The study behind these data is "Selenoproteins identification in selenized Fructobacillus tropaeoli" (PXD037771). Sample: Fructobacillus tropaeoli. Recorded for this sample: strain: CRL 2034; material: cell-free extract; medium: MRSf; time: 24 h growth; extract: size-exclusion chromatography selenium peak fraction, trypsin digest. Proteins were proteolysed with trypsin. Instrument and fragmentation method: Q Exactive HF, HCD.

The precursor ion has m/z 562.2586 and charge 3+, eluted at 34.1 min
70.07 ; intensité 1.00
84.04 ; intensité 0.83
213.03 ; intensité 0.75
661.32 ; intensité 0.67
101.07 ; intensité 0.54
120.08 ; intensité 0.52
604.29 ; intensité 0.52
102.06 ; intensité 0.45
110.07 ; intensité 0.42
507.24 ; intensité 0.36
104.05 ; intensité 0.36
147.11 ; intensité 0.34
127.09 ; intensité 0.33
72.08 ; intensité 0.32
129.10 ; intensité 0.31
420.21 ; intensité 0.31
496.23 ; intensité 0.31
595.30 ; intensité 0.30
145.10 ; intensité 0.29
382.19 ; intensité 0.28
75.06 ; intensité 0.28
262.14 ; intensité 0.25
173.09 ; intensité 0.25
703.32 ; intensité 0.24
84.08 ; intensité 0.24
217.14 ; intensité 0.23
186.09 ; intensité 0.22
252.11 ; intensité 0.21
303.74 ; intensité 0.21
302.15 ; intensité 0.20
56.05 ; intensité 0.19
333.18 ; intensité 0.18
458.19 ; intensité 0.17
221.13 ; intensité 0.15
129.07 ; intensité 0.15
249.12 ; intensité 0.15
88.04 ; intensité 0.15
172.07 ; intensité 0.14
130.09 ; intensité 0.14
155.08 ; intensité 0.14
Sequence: MLHNVEDGQGPSSADK (almost certain, 99%)
Modifications: none
Calculated mass: 1683.7522 Da
Share of listed intensity explained: 75%
Residues the ladder does not order: M1-H3, E6-Q9
Labelled peaks:
* 70.07 = immonium P
* 72.08 = immonium V
* 84.04 = immonium E-H2O
* 84.08 = immonium K-NH3
* 88.04 = immonium D
* 101.07 = immonium Q
* 102.06 = immonium E
* 104.05 = immonium M
* 110.07 = immonium H
* 127.09 = int(GP-CO)
* 129.10 = y1-H2O
* 130.09 = y1-NH3
* 147.11 = y1
* 155.08 = int(GP)
* 186.09 = int(GQ)
* 217.14 = a2
* 252.11 = int(HN)
* 262.14 = y2
* 333.18 = y3
* 382.19 = b3
* 420.21 = y4
* 458.19 = int(NVED)
* 496.23 = b4
* 507.24 = y5
* 595.30 = b5
* 604.29 = y6
* 661.32 = y7
* 703.32 = b14-H2O^2